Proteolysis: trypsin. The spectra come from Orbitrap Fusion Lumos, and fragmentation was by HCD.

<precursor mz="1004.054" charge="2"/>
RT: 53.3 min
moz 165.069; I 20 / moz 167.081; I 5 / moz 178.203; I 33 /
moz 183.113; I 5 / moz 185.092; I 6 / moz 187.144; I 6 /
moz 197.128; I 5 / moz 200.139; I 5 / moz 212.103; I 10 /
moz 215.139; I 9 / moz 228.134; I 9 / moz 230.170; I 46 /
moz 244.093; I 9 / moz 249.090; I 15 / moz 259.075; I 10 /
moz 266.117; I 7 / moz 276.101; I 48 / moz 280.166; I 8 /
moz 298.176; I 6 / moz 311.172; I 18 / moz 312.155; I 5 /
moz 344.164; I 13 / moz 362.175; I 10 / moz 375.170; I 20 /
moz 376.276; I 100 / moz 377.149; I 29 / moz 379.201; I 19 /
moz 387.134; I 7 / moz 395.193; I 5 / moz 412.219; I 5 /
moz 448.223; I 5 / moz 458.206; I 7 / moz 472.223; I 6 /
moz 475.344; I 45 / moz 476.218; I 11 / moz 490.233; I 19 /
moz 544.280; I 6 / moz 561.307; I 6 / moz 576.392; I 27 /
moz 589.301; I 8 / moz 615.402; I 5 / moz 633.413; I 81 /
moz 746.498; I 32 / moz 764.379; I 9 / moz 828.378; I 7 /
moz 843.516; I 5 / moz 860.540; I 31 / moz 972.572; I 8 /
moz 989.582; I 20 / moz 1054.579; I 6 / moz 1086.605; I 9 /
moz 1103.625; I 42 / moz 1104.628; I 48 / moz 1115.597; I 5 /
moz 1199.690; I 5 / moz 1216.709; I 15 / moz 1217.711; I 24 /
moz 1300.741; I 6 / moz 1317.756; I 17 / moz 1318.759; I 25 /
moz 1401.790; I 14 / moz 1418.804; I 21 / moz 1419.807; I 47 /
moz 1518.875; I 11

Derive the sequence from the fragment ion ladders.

Precursor: m/z 1004.054; charge: 2+; neutral mass: 2006.093 Da.

y ladder (C-terminus first), start = water + proton (19.018):
y1 376.276: +357.258 = K(+229.16)
y2 475.344: +99.068 = V
y3 576.392: +101.048 = T
y4 633.413: +57.021 = G
y5 746.498: +113.085 = L/I
y6 860.540: +114.042 = N
y7 989.582: +129.042 = E
y8 1103.625: +114.043 = N
y9 1216.709: +113.084 = L/I
y10 1317.756: +101.047 = T
y11 1418.804: +101.048 = T
End of the y ladder to MH+: 588.30 = a gap, not read here

The b series goes from the N-terminus, and its starting value is a proton (1.007):
b2 215.139: +214.132 = perhaps L/I + T (order unknown)
b3 362.175: +147.036 = M(+15.99)
b4 490.233: +128.058 = Q
b5 589.301: +99.068 = V

What the steps support is [gap 214.132]M(ox)QVTTLNENLGTVK(tmt); they leave the rest open. Any L could be I.

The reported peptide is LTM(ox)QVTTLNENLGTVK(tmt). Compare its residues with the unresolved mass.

LT weighs 214.132, for the gap of 214.132.
The whole peptide comes to 2006.092 Da, against 2006.093 measured.

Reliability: confident
Annotated peaks: 376.276 (y1), 475.344 (y2), 576.392 (y3), 633.413 (y4), 746.498 (y5), 860.540 (y6), 989.582 (y7), 1103.625 (y8), 1216.709 (y9), 1317.756 (y10), 1418.804 (y11), 215.139 (b2), 362.175 (b3), 490.233 (b4), 589.301 (b5), 615.402 (y4-H2O), 843.516 (y6-NH3), 1086.605 (y8-NH3), 1199.690 (y9-NH3), 1300.741 (y10-NH3), 1401.790 (y11-NH3), 197.128 (b2-H2O), 298.176 (b3-CH4SO), 344.164 (b3-H2O), 472.223 (b4-H2O), 187.144 (a2), 561.307 (a5), 200.139 (int(QV-CO)), 228.134 (int(QV)), 244.093 (int(NE)), 249.090 (int(TM(ox))), 276.101 (int(M(ox)Q)), 375.170 (int(M(ox)QV)), 377.149 (int(TM(ox)Q)), 476.218 (int(TM(ox)QV)), 230.170 (tag ion), 1104.628 (y8 iso1), 1318.759 (y10 iso1)